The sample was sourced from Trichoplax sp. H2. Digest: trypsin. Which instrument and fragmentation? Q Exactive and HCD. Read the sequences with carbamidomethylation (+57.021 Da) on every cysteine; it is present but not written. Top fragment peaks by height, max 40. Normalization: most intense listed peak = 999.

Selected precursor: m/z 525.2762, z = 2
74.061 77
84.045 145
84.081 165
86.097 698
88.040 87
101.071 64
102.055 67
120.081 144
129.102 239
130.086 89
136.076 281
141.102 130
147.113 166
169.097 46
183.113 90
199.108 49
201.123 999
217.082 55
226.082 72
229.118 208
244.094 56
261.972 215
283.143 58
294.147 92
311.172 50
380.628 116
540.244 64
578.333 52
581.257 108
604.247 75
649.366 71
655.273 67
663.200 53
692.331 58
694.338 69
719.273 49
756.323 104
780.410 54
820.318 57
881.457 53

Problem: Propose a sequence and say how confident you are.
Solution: APTMAGFNIK - near certain

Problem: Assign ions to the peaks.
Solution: 74.061 = imm(T) | 84.081 = imm(K-NH3) | 86.097 = imm(L/I) | 120.081 = imm(F) | 129.102 = y1-H2O | 130.086 = y1-NH3 | 141.102 = a2 | 147.113 = y1 | 169.097 = b2 | 578.333 = y5 | 649.366 = y6 | 780.410 = y7 | 881.457 = y8

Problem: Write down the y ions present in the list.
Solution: y1, y5, y6, y7 and y8.

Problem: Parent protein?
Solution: tRNA-binding domain-containing protein (TRIADDRAFT_20863, B3RNJ1, Trichoplax adhaerens), residues 297 to 306.

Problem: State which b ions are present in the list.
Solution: b2.

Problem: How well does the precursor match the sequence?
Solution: theoretical_mz=525.2761; error=+0.3 ppm.